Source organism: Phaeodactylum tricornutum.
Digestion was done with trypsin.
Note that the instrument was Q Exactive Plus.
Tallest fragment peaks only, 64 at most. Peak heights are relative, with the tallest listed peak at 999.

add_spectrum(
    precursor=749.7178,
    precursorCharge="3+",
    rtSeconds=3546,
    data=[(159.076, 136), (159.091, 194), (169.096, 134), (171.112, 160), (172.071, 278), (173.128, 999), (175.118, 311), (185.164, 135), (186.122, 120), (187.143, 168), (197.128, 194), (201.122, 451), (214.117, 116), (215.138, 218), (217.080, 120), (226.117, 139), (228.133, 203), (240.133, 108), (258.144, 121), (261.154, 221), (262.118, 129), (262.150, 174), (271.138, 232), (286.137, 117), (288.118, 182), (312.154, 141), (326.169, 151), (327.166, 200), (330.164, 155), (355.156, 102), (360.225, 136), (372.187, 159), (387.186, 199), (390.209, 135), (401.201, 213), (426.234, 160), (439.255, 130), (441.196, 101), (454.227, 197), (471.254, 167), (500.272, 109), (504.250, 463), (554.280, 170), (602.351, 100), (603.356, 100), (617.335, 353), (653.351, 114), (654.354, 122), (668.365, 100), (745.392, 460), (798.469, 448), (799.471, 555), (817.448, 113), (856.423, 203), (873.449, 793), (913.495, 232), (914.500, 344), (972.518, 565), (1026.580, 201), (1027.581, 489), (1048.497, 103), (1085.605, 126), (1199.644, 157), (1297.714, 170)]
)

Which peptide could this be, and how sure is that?
ITDAVASENFNIVQQINQSR
Confidence in the match: 0.99

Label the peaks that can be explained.
y1+ = 175.118; y2+ = 262.150; y3+ = 390.209; y4+ = 504.250; y5+ = 617.335; y6+ = 745.392; y7+ = 873.449; y8+ = 972.518; y9+ = 1085.605; y10+ = 1199.644; b2+ = 215.138; b3+ = 330.164; b4+ = 401.201; b5+ = 500.272; b10+ = 1048.497; y7-NH3+ = 856.423; b2-H2O+ = 197.128; b3-H2O+ = 312.154; a2+ = 187.143; int. DAV = 286.137; int. TDA = 288.118; int. TDAV = 387.186
Probable co-eluting peptide: SIGNVIDPVELVNK, charge 2, m/z 748.92; its peaks: b2+ = 201.122; b3+ = 258.144; y2+ = 261.154; y3+ = 360.225; b4+ = 372.187; b5+ = 471.254; y5+ = 602.351; y7+ = 798.469; y8+ = 913.495; y9+ = 1026.580